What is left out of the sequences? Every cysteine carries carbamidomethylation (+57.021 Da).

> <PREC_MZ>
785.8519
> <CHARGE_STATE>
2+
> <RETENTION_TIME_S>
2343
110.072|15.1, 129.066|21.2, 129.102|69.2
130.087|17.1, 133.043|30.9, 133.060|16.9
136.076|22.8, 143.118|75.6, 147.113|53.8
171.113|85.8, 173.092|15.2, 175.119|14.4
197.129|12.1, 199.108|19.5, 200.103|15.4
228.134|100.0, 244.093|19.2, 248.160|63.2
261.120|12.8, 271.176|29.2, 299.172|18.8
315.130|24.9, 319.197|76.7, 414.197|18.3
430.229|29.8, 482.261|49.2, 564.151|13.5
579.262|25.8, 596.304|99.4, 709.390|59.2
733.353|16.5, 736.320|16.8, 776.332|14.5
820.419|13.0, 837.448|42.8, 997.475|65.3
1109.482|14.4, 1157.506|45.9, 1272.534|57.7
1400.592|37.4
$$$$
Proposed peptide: VAGADCCQINYATK [high, 99%]
Calculated mass: 1569.6916 Da; Bonds covered: 13 of 13; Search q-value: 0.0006; Neutral mass: 1569.689 Da; Cleavage: one end was not made by the enzyme; Order taken from the database: none
Fragment ions: [(129.066, "internal AG"), (129.102, "y1-H2O"), (130.087, "y1-NH3"), (133.043, "C(cam) immonium"), (136.076, "Y immonium"), (143.118, "a2"), (147.113, "y1"), (171.113, "b2"), (173.092, "internal AT"), (200.103, "internal AGA"), (228.134, "b3"), (244.093, "internal GAD"), (248.160, "y2"), (271.176, "a4"), (299.172, "b4"), (315.130, "internal AGAD"), (319.197, "y3"), (414.197, "b5"), (482.261, "y4"), (564.151, "internal DCCQ"), (579.262, "y9²⁺"), (596.304, "y5"), (709.390, "y6"), (736.320, "y13²⁺"), (820.419, "y7-NH3"), (837.448, "y7"), (997.475, "y8"), (1157.506, "y9"), (1272.534, "y10"), (1400.592, "y12")]

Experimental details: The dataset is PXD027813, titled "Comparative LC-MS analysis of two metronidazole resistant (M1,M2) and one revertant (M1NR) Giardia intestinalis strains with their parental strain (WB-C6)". organism=Giardia lamblia ATCC 50803. The sample: material: trophozoite cells; medium: TYI-S-33; strain: WB-C6; genotype: parental, metronidazole sensitive. Protease for the digest: trypsin. Data were collected with HCD fragmentation on Q Exactive Plus.